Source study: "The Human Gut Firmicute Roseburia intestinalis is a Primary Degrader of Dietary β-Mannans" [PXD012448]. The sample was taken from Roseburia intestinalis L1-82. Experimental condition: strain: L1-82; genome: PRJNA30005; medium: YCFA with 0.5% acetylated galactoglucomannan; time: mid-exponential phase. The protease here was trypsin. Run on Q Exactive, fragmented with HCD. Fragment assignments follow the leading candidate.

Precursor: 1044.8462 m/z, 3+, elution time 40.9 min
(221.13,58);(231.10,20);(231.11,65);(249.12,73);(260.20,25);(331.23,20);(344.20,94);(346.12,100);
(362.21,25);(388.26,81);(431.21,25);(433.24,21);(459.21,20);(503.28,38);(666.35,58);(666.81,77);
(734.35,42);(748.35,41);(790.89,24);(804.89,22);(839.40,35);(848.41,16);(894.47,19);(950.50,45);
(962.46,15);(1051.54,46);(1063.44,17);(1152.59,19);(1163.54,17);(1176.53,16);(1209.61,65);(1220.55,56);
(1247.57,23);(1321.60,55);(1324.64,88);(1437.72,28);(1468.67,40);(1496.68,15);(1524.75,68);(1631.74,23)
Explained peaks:
y(2) +IK	260.20
y(3) +A	331.23
y(4) +G	388.26
y(5) +D	503.28
y(6) +Y	666.35
y(9) +GNI	950.50
y(10) +T	1051.54
y(11) +T	1152.59
y(12) +G	1209.61
y(13) +D	1324.64
y(14) +I	1437.72
y(15) +S	1524.75
b(2) +FT	249.12
b(3) +L	362.21
b(4) +A	433.24
b(8)	894.47
b(12) 2+	666.81
b(13) 2+ +Y	748.35
b(14) 2+ +I	804.89
b(15) 2+ +S	848.41
b(17) 2+ +ID	962.46
b(2)-H2O	231.11
b(3)-H2O	344.20
b(15)-H2O 2+	839.40
a(2)	221.13
Match: FTLAGKEFHEGDYISIDGTTGNIYDGAIK (confidence 99%)
Modifications: none | Matched intensity: 70% | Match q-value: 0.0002 | Protein: Pyruvate, phosphate dikinase (ppdK, A0AAQ2UFV3) | Residues: 486-514 | Organism: Roseburia intestinalis | Stretches of unproven order: F1-T2, G5-F8, H9-D12, G21-I23, I28-K29